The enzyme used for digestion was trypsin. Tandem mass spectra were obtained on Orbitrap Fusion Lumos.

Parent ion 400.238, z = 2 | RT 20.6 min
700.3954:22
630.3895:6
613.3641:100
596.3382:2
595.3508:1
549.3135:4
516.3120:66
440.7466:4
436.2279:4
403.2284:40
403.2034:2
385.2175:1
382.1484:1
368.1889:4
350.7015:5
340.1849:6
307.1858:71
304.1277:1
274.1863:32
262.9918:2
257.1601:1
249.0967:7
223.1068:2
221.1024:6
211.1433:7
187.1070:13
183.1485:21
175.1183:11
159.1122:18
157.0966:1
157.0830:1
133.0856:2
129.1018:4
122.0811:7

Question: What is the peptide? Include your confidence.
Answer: VSPLEVR (confidence 0.99)

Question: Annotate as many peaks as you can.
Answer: a2 (159.1122) | y1 (175.1183) | int. PL-28 (183.1485) | b2 (187.1070) | int. PL (211.1433) | y2-17 (257.1601) | y2 (274.1863) | y5^2 (307.1858) | int. PLE (340.1849) | y6^2 (350.7015) | y3-18 (385.2175) | y3 (403.2284) | y4 (516.3120) | y5-18 (595.3508) | y5-17 (596.3382) | y5 (613.3641) | y6 (700.3954)

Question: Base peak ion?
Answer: The signal at m/z 613.3641 is annotated y5: the last 5 residues (PLEVR), charge 1+.

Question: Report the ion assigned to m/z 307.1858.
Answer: Ion: y5^2. m/z: 307.1858. Corresponds to the last 5 residues (PLEVR), charge 2+.

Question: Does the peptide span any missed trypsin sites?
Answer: No missed sites.